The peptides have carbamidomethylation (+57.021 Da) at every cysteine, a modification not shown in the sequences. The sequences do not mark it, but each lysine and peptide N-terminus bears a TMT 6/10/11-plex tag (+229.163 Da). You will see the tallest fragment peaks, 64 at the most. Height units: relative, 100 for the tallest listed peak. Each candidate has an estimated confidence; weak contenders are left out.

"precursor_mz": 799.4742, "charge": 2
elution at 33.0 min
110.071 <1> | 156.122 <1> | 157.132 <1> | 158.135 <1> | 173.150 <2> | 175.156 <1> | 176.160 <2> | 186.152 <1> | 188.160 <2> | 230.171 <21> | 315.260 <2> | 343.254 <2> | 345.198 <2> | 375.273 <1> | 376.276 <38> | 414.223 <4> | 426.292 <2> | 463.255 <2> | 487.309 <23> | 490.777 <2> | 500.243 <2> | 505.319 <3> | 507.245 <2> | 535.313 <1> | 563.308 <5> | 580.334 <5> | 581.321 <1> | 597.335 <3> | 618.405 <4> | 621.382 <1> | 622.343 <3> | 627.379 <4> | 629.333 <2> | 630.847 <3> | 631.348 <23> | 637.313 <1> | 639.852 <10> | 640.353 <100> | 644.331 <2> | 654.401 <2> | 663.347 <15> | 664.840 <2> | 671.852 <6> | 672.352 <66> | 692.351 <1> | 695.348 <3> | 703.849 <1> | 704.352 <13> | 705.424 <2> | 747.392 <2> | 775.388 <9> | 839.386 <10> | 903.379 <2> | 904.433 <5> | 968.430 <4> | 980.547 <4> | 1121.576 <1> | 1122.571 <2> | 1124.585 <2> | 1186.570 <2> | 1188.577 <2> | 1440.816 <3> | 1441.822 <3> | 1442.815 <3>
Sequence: DYKDLEK
Estimated confidence: 90%
Chemical formula: C64[13C]12H123N12[15N]3O21
Precursor error: +0.4 ppm
Bonds covered: 4 of 6
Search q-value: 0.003
Source protein: Mitochondrial transcription rescue factor 1 (Mtres1, Q9CQF4)
Assignments: [(376.276, "y1"), (487.309, "y2-H2O"), (230.171, "cleaved tag"), (627.379, "y6 2+"), (618.405, "y3"), (980.547, "b4"), (505.319, "y2"), (345.198, "b1"), (490.777, "b4 2+")]

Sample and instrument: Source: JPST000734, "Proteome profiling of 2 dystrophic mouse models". Sample organism: Mus musculus. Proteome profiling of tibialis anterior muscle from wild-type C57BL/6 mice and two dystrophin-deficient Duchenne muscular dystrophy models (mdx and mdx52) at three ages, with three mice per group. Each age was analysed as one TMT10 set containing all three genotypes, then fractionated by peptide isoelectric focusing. The digest was prepared with trypsin. Acquisition: HCD on Q Exactive.